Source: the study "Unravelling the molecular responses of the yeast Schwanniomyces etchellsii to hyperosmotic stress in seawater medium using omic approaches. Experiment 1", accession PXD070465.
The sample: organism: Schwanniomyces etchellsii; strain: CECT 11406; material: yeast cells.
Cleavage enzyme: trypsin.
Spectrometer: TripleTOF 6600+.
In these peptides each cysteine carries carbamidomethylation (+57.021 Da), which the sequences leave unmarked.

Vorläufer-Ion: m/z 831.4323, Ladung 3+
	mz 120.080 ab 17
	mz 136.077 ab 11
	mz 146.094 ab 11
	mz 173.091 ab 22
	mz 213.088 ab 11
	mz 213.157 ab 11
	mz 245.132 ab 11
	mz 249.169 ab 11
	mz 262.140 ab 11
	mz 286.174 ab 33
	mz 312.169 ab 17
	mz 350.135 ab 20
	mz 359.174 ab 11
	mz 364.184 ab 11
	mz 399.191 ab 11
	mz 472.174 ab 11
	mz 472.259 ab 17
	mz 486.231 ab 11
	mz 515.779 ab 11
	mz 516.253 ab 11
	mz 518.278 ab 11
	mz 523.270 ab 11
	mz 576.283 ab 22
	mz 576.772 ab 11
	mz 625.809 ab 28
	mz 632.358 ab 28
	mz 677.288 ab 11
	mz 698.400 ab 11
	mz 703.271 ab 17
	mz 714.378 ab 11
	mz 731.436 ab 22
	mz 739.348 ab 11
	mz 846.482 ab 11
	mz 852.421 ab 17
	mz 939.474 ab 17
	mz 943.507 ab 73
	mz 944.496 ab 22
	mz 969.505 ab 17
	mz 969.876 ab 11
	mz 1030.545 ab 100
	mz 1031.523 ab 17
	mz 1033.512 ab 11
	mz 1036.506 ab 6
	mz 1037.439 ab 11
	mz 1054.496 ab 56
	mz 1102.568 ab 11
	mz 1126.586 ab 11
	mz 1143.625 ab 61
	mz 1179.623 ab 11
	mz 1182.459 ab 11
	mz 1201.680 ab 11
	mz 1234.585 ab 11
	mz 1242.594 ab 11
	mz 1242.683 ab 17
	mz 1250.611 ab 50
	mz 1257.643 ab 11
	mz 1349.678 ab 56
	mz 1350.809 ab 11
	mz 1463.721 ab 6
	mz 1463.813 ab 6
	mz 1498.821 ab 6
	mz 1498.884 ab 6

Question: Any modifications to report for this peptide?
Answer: None.

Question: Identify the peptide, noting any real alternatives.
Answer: KYENGFISDPVVISPDVSIGEVK
ID confidence: near certain, 99%

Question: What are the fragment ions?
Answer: 120.08 F immonium, 136.08 Y immonium, 213.09 int DP, 399.19 int SDPV, 472.26 y9^2, 515.78 y10^2, 576.28 b10^2, 625.81 b11^2, 632.36 y6, 731.44 y7, 739.35 b6, 852.42 b7, 939.47 b8, 943.51 y9, 1030.55 y10, 1037.44 b9-17, 1054.50 b9, 1126.59 y11-17, 1143.63 y11, 1242.68 y12, 1250.61 b11, 1349.68 b12

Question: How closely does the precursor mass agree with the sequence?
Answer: m/z (calc) = 831.4355; error = -3.8 ppm.

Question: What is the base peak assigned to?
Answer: Peak at m/z 1030.545, assigned y10: the last 10 residues (SPDVSIGEVK), charge 1+.

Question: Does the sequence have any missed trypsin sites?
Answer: Yes: after K1 (1 in all).

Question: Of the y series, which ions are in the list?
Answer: y6, y7, y9, y10, y11 and y12.